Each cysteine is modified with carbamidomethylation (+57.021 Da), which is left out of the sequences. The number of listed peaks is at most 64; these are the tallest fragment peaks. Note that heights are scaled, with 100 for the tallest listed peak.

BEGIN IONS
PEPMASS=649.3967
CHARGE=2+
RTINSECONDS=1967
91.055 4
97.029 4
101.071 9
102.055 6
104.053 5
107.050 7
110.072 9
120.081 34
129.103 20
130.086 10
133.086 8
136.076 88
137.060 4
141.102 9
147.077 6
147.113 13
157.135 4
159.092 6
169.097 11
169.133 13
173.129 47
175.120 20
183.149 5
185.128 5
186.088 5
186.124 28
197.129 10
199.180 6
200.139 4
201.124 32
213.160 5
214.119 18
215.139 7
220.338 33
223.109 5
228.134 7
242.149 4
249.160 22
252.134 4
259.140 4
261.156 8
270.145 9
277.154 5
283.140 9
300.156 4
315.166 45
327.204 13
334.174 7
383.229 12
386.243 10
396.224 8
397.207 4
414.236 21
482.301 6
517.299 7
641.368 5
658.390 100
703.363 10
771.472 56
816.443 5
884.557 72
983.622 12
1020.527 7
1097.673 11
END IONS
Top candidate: SLNVLLPTAITR
Match confidence: confident
Close rivals: none
Mods: none | Precursor error: +1.8 ppm | Explained intensity: 58% | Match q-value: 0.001 | Neutral mass: 1296.779 Da
Peaks accounted for: 175.120 (y1); 658.390 (y6); 771.472 (y7); 386.243 (y7++); 884.557 (y8); 983.622 (y9); 1097.673 (y10); 201.124 (b2); 315.166 (b3); 414.236 (b4); 259.140 (y2-NH3); 641.368 (y6-NH3); 396.224 (b4-H2O); 397.207 (b4-NH3); 173.129 (a2); 157.135 (internal-AI-CO); 185.128 (internal-AI); 186.124 (internal-NV-CO); 197.129 (internal-IT-H2O); 200.139 (internal-LN-CO); 213.160 (internal-VL); 214.119 (internal-NV); 215.139 (internal-IT); 228.134 (internal-LN); 252.134 (internal-PTA-H2O); 270.145 (internal-PTA); 327.204 (internal-LNV); 383.229 (internal-LPTA)

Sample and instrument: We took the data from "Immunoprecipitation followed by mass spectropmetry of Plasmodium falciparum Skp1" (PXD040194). Origin (species): Plasmodium falciparum 3D7. Proteins were proteolysed with trypsin. Peptides were fragmented with HCD and the spectra were recorded on Q Exactive HF.